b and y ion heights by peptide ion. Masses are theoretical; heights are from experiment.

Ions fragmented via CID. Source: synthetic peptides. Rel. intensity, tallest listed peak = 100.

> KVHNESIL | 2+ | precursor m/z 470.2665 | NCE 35
228.17 <1> [b2+]
245.19 <3> [y2+]
348.18 <5> [b6++]
365.23 <8> [b3+]
404.72 <100> [b7++]
461.26 <27> [y4+]
575.30 <3> [y5+]
608.32 <4> [b5+]
695.35 <9> [b6+]
712.36 <3> [y6+]
808.43 <14> [b7+]

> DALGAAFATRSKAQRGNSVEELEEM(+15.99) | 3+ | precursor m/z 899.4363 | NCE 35
295.10 <3> [y2+]
357.18 <1> [b4+]
424.14 <1> [y3+]
428.21 <2> [b5+]
499.25 <2> [b6+]
537.22 <4> [y4+]
630.84 <2> [b13++]
646.32 <1> [b7+]
666.27 <2> [y5+]
717.36 <1> [b8+]
754.34 <1> [y13++]
772.92 <7> [b15++]
795.31 <4> [y6+]
801.43 <14> [b16++]
818.40 <1> [b9+]
858.45 <9> [b17++]
861.90 <16> [y15++]
939.95 <2> [y16++]
951.50 <20> [b19++]
974.51 <3> [b10+]
981.41 <1> [y8+]
990.48 <4> [y17++]
1016.02 <35> [b20++]
1025.99 <9> [y18++]
1061.54 <1> [b11+]
1080.54 <49> [b21++]
1099.53 <18> [y19++]
1135.05 <23> [y20++]
1137.09 <64> [b22++]
1152.47 <1> [y10+]
1170.57 <9> [y21++]
1189.63 <5> [b12+]
1199.08 <36> [y22++]
1201.61 <100> [b23++]
1255.62 <5> [y23++]
1266.13 <68> [b24++]
1507.67 <1> [y13+]

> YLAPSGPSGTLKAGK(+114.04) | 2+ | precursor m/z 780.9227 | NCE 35
261.16 <2> [y1+]
277.15 <4> [b2+]
318.18 <3> [y2+]
348.19 <2> [b3+]
389.21 <4> [y3+]
515.29 <2> [y10++]
517.31 <4> [y4+]
558.80 <2> [y11++]
589.30 <4> [b6+]
607.33 <100> [y12++]
630.39 <2> [y5+]
642.85 <51> [y13++]
699.39 <2> [y14++]
731.44 <2> [y6+]
788.46 <2> [y7+]
972.55 <9> [y9+]
1029.57 <5> [y10+]
1044.54 <1> [b11+]
1116.60 <2> [y11+]
1172.63 <2> [b12+]
1213.65 <12> [y12+]
1243.67 <3> [b13+]
1284.69 <2> [y13+]
1300.69 <2> [b14+]

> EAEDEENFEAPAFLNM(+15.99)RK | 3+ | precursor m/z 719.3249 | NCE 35
330.13 <1> [b3+]
339.19 <2> [y5++]
412.73 <2> [y6++]
445.16 <1> [b4+]
496.77 <21> [y8++]
532.29 <27> [y9++]
564.29 <2> [y4+]
574.20 <2> [b5+]
596.81 <34> [y10++]
670.34 <36> [y11++]
677.38 <1> [y5+]
703.24 <1> [b6+]
727.37 <33> [y12++]
791.89 <100> [y13++]
856.41 <31> [y14++]
895.48 <1> [y7+]
913.92 <45> [y15++]
978.44 <21> [y16++]
992.53 <4> [y8+]
1063.57 <1> [y9+]

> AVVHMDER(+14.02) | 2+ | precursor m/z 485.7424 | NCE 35
171.11 <6> [b2+]
189.13 <9> [y1+]
204.12 <1> [b4++]
269.64 <2> [b5++]
270.18 <4> [b3+]
318.18 <100> [y2+]
327.16 <1> [b6++]
351.16 <55> [y5++]
391.68 <1> [b7++]
400.69 <72> [y6++]
407.24 <13> [b4+]
433.20 <11> [y3+]
450.22 <6> [y7++]
538.28 <8> [b5+]
564.24 <28> [y4+]
653.31 <79> [b6+]
701.30 <33> [y5+]
782.35 <6> [b7+]
800.37 <14> [y6+]

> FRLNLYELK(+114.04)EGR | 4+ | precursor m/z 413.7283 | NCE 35
175.12 <1> [y1+]
232.14 <27> [y2+]
266.16 <12> [b4++]
282.49 <1> [y6+++]
302.16 <27> [y4++]
304.18 <6> [b2+]
322.70 <21> [b5++]
336.84 <25> [y7+++]
358.71 <40> [y5++]
361.18 <56> [y3+]
374.54 <16> [y8+++]
404.23 <18> [b6++]
417.26 <1> [b3+]
423.23 <18> [y6++]
431.24 <20> [b9+++]
450.25 <8> [y10+++]
468.75 <10> [b7++]
474.26 <3> [b10+++]
493.26 <2> [b11+++]
502.28 <5> [y11+++]
504.76 <100> [y7++]
525.29 <8> [b8++]
531.30 <29> [b4+]
561.30 <11> [y8++]
603.32 <8> [y4+]
618.32 <2> [y9++]
644.39 <33> [b5+]
646.36 <4> [b9++]
674.86 <2> [y10++]
716.40 <6> [y5+]
807.45 <3> [b6+]
936.49 <2> [b7+]

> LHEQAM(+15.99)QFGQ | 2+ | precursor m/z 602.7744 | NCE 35
204.10 <26> [y2+]
251.15 <9> [b2+]
351.17 <35> [y3+]
363.67 <2> [b6++]
380.19 <7> [b3+]
427.69 <6> [b7++]
479.22 <41> [y4+]
501.23 <23> [b8++]
508.25 <24> [b4+]
529.74 <30> [b9++]
546.23 <12> [y9++]
579.29 <36> [b5+]
626.26 <26> [y5+]
697.30 <19> [y6+]
726.32 <62> [b6+]
825.36 <6> [y7+]
854.38 <80> [b7+]
954.40 <7> [y8+]
1001.45 <100> [b8+]
1058.47 <60> [b9+]

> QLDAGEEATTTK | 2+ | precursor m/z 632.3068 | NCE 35
242.15 <6> [b2+]
349.21 <17> [y3+]
450.26 <39> [y4+]
511.74 <11> [y10++]
521.29 <33> [y5+]
614.28 <33> [b6+]
650.34 <61> [y6+]
779.38 <28> [y7+]
836.40 <100> [y8+]
907.44 <28> [y9+]
1022.46 <50> [y10+]

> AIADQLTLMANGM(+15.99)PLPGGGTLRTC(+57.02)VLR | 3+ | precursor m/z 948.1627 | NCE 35
371.19 <3> [b4+]
459.27 <4> [y7++]
499.25 <3> [b5+]
509.79 <2> [y8++]
538.31 <6> [y9++]
547.30 <2> [y4+]
566.82 <7> [y10++]
595.33 <8> [y11++]
612.34 <9> [b6+]
643.85 <95> [y12++]
648.35 <2> [y5+]
700.40 <5> [y13++]
713.38 <19> [b7+]
748.92 <100> [y14++]
804.45 <7> [y6+]
826.47 <21> [b8+]
850.95 <33> [y16++]
907.97 <61> [y17++]
917.53 <17> [y7+]
957.51 <8> [b9+]
1009.01 <94> [y19++]
1018.58 <4> [y8+]
1028.54 <16> [b10+]
1065.55 <42> [y20++]
1075.60 <3> [y9+]
1098.07 <9> [b22++]
1116.08 <17> [y21++]
1132.63 <3> [y10+]
1142.59 <15> [b11+]
1148.59 <4> [b23++]
1172.62 <23> [y22++]
1189.65 <3> [y11+]
1199.61 <11> [b12+]
1228.61 <11> [b24++]
1236.65 <15> [y23++]
1278.14 <7> [b25++]
1286.70 <8> [y12+]
1294.16 <8> [y24++]
1329.68 <32> [y25++]
1334.68 <9> [b26++]
1346.64 <13> [b13+]
1496.84 <2> [y14+]
1556.78 <7> [b15+]
1653.83 <2> [b16+]
1700.89 <1> [y16+]
1767.88 <2> [b18+]

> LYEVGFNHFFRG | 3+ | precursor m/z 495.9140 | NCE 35
277.15 <17> [b2+]
332.17 <1> [y5++]
379.21 <2> [y3+]
389.19 <4> [y6++]
406.20 <6> [b3+]
462.73 <4> [y7++]
480.73 <1> [b8++]
505.27 <1> [b4+]
526.28 <3> [y4+]
540.77 <22> [y9++]
605.29 <100> [y10++]
663.34 <2> [y5+]
686.83 <31> [y11++]

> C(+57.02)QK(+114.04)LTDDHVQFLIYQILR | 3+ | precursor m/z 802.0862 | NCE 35
288.20 <6> [y2+]
289.10 <6> [b2+]
346.71 <1> [y5++]
401.29 <7> [y3+]
403.25 <1> [y6++]
430.70 <1> [b6++]
459.79 <1> [y7++]
488.21 <1> [b7++]
529.35 <21> [y4+]
531.23 <16> [b3+]
533.33 <3> [y8++]
556.74 <9> [b8++]
597.36 <20> [y9++]
606.28 <15> [b9++]
644.32 <13> [b4+]
646.89 <7> [y10++]
670.31 <15> [b10++]
692.41 <72> [y5+]
715.42 <17> [y11++]
743.84 <23> [b11++]
745.37 <9> [b5+]
772.93 <49> [y12++]
805.49 <26> [y6+]
830.45 <12> [y13++]
856.92 <15> [b13++]
860.39 <17> [b6+]
880.97 <100> [y14++]
918.58 <39> [y7+]
937.51 <35> [y15++]
938.46 <91> [b14++]
975.42 <6> [b7+]
1002.49 <8> [b15++]
1058.58 <75> [y16++]
1065.65 <42> [y8+]
1112.48 <5> [b8+]
1115.57 <9> [b17++]
1193.70 <46> [y9+]
1211.55 <3> [b9+]
1292.77 <9> [y10+]
1429.83 <1> [y11+]

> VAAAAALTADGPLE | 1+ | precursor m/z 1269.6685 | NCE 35
384.22 <4> [b5+]
415.22 <3> [y4+]
455.26 <16> [b6+]
530.25 <7> [y5+]
568.35 <38> [b7+]
601.28 <14> [y6+]
669.39 <33> [b8+]
702.33 <51> [y7+]
740.43 <57> [b9+]
815.41 <28> [y8+]
855.46 <100> [b10+]
886.45 <22> [y9+]
912.48 <89> [b11+]
957.49 <14> [y10+]
1009.53 <13> [b12+]
1028.53 <12> [y11+]
1099.56 <14> [y12+]
1122.62 <94> [b13+]
1170.60 <3> [y13+]

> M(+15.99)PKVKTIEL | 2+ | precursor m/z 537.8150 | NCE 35
236.63 <9> [b4++]
245.10 <10> [b2+]
261.14 <6> [y2+]
351.20 <3> [b6++]
373.19 <4> [b3+]
374.23 <3> [y3+]
407.75 <15> [b7++]
415.77 <39> [y7++]
464.30 <14> [y8++]
472.26 <100> [b4+]
475.28 <3> [y4+]
600.35 <10> [b5+]
603.37 <13> [y5+]
701.40 <6> [b6+]
702.44 <23> [y6+]
814.49 <23> [b7+]
830.53 <24> [y7+]
927.59 <3> [y8+]
943.53 <4> [b8+]